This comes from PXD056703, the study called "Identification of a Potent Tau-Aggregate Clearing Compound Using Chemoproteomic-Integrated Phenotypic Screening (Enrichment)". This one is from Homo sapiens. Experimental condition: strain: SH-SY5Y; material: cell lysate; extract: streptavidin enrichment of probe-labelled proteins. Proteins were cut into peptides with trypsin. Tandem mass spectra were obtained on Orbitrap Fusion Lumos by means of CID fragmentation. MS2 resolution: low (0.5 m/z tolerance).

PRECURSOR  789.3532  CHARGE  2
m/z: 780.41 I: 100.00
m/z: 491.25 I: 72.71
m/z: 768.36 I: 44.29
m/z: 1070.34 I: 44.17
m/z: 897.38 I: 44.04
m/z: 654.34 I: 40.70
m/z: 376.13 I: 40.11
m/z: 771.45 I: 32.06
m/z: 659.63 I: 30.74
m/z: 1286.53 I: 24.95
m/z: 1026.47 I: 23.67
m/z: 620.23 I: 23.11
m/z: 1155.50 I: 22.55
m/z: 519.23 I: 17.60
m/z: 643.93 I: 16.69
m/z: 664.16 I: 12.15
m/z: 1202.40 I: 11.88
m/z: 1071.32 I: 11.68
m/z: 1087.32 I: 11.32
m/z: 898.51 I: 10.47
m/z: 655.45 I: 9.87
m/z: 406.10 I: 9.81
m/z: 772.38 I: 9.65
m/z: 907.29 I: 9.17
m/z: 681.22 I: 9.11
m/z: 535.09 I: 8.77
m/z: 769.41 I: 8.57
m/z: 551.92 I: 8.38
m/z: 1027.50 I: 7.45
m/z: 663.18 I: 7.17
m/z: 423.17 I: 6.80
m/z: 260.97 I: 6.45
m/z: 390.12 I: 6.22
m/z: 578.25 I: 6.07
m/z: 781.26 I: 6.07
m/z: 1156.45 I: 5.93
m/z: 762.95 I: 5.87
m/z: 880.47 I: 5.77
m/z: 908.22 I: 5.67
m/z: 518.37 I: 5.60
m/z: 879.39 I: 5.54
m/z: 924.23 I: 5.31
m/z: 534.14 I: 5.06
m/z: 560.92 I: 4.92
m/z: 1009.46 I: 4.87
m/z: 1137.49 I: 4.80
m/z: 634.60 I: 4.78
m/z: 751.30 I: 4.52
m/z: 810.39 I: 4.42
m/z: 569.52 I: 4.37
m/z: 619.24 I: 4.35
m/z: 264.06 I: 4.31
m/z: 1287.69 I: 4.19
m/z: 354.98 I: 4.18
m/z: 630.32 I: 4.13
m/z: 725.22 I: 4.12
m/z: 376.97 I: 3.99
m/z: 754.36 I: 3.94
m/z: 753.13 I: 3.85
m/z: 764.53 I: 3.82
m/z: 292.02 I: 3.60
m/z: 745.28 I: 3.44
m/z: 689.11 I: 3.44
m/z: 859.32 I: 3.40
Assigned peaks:
mz,ion
376.13,y1 +K[+229.1629]
491.25,y2 +D
654.34,y3 +Y
768.36,y4 +N
897.38,y5 +E
1026.47,y6 +E
1155.50,y7 +E
578.25,y7++
1286.53,y8 +M
643.93,y8++
725.22,y9++ +Y
292.02,b2 +QY
423.17,b3 +M
681.22,b5 +EE
810.39,b6 +E
924.23,b7 +N
1087.32,b8 +Y
1202.40,b9 +D
751.30,y4-NH3
879.39,y5-H2O
880.47,y5-NH3
1009.46,y6-NH3
1137.49,y7-H2O
406.10,b3-NH3
534.14,b4-H2O
535.09,b4-NH3
663.18,b5-H2O
664.16,b5-NH3
907.29,b7-NH3
1070.34,b8-NH3
264.06,a2
780.41,precursor-H2O++
376.97,y1 isotope
655.45,y3 isotope
769.41,y4 isotope
898.51,y5 isotope
908.22,b7-NH3 isotope
1027.50,y6 isotope
1071.32,b8-NH3 isotope
1156.45,y7 isotope
1287.69,y8 isotope
Ranked matches:
1. QYMEEENYDK[+229.1629] - firm, 99%
Modified residues: a TMT 6/10/11-plex tag on K10
Theoretical neutral mass: 1576.6918 Da
Precursor mass error: +0.0 ppm
Bonds covered: 9 of 9
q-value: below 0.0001
Taxon: Homo sapiens
Residues the ladder does not order: none